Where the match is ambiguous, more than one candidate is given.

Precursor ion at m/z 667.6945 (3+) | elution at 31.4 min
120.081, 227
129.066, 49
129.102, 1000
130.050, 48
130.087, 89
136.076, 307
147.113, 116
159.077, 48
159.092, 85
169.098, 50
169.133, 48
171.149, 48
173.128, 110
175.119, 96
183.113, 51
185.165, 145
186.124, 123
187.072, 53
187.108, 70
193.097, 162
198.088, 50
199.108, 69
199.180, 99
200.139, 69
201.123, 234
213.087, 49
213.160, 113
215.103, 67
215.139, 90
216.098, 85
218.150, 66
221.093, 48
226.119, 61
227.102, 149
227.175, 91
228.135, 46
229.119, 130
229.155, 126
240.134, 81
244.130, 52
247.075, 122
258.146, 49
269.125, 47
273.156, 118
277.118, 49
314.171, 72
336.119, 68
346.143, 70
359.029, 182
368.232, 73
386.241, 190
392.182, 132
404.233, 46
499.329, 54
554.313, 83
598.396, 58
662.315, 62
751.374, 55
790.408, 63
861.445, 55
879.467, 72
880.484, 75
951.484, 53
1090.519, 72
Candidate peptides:
  SGKIIVVDVNDAKEEWAK 99%
Modified residues: none
Formula: C89H145N23O29
Calculated mass: 2000.0579 Da
Error: +1.9 ppm
Intensity explained: 38%
Backbone bonds with an ion: 11 of 17
Protein: S-(hydroxymethyl)glutathione dehydrogenase (CC77DRAFT_1023456, A0A177DDT2)
Order not shown by the fragments: S1-K3, V7-V9, N10-D11
Annotated peaks:
- 147.113: y1
- 218.150: y2
- 404.233: y3
- 662.315: y5
- 790.408: y6
- 861.445: y7
- 1090.519: y9
- 273.156: b3
- 386.241: b4
- 499.329: b5
- 598.396: b6
- 129.102: y1-H2O
- 130.087: y1-NH3
- 200.139: y2-H2O
- 201.123: y2-NH3
- 368.232: b4-H2O
- 314.171: internal VVD
- 159.092: imm W

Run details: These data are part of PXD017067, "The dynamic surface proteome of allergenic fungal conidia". Conditions of this sample: organism: Alternaria alternata; material: resting conidia. Enzymatic digestion was performed using trypsin. Mass spectrometer used: Q Exactive.